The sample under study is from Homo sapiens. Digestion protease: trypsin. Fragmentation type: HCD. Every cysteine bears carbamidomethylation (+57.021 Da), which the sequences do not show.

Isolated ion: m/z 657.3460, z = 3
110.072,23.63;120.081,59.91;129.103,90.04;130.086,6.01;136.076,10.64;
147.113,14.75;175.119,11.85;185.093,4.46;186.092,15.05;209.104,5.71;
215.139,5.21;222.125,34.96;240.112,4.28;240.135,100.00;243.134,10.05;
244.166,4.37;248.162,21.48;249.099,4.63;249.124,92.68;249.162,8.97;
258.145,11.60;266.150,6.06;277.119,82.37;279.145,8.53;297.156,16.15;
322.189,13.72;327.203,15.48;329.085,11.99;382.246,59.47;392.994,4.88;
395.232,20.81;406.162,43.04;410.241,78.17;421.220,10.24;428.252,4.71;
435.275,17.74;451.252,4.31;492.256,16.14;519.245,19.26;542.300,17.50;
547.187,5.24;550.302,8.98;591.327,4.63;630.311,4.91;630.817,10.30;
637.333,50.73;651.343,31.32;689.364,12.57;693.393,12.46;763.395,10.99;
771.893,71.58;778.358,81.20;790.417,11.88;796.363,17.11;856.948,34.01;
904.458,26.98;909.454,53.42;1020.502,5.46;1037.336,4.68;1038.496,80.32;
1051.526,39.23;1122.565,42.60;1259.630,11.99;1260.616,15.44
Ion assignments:
* 147.113 = y1 +K
* 248.162 = y2 +T
* 395.232 = y3 +F
* 542.300 = y4 +F
* 689.364 = y5 +F
* 790.417 = y6 +T
* 904.458 = y7 +N
* 1051.526 = y8 +F
* 1122.565 = y9 +A
* 1259.630 = y10 +H
* 630.311 = y10 2+
* 771.893 = y13 2+ +PSV
* 856.948 = y15 2+ +GL
* 258.145 = b2 +EK
* 428.252 = b4 +GL
* 129.103 = y1-H2O
* 130.086 = y1-NH3
* 240.135 = b2-H2O
* 297.156 = b3-H2O
* 410.241 = b4-H2O
* 693.393 = b7-H2O
* 451.252 = b9-H2O 2+
* 651.343 = prec-H2O 3+
* 185.093 = int(PS)
* 209.104 = int(HA)
* 249.124 = int(TF)
* 421.220 = int(PSVH)
* 492.256 = int(PSVHA)
* 110.072 = imm. H
* 120.081 = imm. F
Sequences that fit:
1. EKGLPSVHAFNTFFFTK (confidence 0.99)
Mods: none; Chemical formula: C95H136N22O24; Monoisotopic mass: 1969.0098 Da; Explained intensity: 55%; Protein's organism: Homo sapiens; Order taken from the database: E1-K2, G3-L4, P5-V7